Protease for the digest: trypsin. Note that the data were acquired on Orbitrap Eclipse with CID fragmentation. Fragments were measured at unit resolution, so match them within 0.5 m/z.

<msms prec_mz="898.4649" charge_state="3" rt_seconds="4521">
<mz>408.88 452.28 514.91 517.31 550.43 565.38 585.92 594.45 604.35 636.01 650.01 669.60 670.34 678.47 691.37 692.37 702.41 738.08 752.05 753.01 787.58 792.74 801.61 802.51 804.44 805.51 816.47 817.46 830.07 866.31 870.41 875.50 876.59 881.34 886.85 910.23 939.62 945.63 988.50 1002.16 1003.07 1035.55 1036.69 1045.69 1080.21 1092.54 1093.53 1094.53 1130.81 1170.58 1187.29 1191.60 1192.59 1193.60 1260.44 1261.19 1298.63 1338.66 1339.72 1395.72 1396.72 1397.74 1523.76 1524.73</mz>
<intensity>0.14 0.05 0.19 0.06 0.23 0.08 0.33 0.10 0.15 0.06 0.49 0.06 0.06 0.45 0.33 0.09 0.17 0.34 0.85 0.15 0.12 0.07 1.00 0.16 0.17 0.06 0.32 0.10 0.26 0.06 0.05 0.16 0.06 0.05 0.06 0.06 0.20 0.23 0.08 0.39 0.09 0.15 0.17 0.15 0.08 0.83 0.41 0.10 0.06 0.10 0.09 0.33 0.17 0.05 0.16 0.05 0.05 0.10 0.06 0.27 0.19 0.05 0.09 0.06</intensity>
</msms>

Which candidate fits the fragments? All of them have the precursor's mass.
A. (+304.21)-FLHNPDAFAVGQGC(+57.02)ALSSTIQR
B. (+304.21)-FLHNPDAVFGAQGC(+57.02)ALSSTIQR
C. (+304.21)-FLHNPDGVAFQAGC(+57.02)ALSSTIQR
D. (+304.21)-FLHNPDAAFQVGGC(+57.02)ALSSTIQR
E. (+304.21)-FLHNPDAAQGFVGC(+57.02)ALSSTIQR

E fits best.

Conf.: 99%
Peak assignments: 517.31 -> y4 | 604.35 -> y5 | 691.37 -> y6 | 804.44 -> y7 | 875.50 -> y8 | 1035.55 -> y9 | 1092.54 -> y10 | 1191.60 -> y11 | 1338.66 -> y12 | 670.34 -> y12++ | 1395.72 -> y13 | 1523.76 -> y14 | 939.62 -> y18++ | 452.28 -> b1 | 565.38 -> b2 | 702.41 -> b3 | 816.47 -> b4 | 408.88 -> b4++ | 514.91 -> b6++ | 550.43 -> b7++ | 1170.58 -> b8 | 585.92 -> b8++ | 1298.63 -> b9 | 650.01 -> b9++ | 678.47 -> b10++ | 752.05 -> b11++ | 801.61 -> b12++ | 830.07 -> b13++ | 910.23 -> b14++ | 945.63 -> b15++ | 1002.16 -> b16++ | 1045.69 -> b17++ | 1260.44 -> b21++ | 1036.69 -> b17-H2O++ | 1080.21 -> b18-H2O++ | 1187.29 -> b20-H2O++ | 692.37 -> y6 iso1 | 805.51 -> y7 iso1 | 817.46 -> b4 iso1 | 876.59 -> y8 iso1 | 1093.53 -> y10 iso1 | 1192.59 -> y11 iso1 | 1339.72 -> y12 iso1 | 1396.72 -> y13 iso1 | 1524.73 -> y14 iso1